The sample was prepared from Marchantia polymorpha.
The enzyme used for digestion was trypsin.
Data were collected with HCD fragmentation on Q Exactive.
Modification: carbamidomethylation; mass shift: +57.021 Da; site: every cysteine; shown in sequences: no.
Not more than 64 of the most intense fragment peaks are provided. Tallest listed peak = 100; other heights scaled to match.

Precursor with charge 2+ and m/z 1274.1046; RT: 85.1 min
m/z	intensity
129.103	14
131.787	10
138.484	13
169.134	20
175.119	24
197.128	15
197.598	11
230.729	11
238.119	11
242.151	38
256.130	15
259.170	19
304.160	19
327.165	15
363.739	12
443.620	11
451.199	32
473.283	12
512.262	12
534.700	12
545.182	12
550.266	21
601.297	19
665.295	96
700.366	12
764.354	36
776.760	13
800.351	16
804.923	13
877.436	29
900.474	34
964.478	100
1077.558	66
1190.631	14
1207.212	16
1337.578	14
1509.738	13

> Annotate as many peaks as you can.
* 175.119 = y1
* 304.160 = y2
* 451.199 = y3
* 550.266 = y4
* 665.295 = y5
* 764.354 = y6
* 877.436 = y7
* 964.478 = y8
* 1077.558 = y9
* 1190.631 = y10
* 242.151 = b2
* 601.297 = y5-64
* 700.366 = y6-64
* 900.474 = y8-64

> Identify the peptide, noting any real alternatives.
LQADENDNANNSALLSLVDVM[Oxidation]ER
Confidence in the match: confident, 99%

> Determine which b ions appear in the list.
b2.

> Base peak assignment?
Identity of m/z 964.478: y8 - the last 8 residues (SLVDVMER), charge 1+.